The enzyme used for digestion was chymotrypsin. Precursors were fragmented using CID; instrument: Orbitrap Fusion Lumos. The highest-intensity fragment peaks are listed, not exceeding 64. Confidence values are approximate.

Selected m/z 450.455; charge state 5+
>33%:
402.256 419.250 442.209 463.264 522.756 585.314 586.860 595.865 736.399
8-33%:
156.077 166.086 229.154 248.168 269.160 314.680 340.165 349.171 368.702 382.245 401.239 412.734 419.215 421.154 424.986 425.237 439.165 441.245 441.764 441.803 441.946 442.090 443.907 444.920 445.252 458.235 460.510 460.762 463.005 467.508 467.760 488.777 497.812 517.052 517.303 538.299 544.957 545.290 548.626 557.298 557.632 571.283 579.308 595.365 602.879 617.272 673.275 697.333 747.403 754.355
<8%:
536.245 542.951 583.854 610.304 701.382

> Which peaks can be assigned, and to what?
522.756  b9^2
585.314  b16^3
402.256  y11^3
382.245  y3
314.680  b5^2
602.879  y11^2
497.812  y9^2
248.168  y4^2
458.235  b8^2
156.077  y1
571.283  b10^2
269.160  y2

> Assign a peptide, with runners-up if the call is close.
1) SIRRDTEGEPLGRGTKIILH (almost certain)

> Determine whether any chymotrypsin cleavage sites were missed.
2, after L11 and L19.

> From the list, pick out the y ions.
y1, y2, y3, y4, y9 and y11.

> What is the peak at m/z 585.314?
At m/z 585.314: b16^3, corresponding to the first 16 residues (SIRRDTEGEPLGRGTK), charge 3+.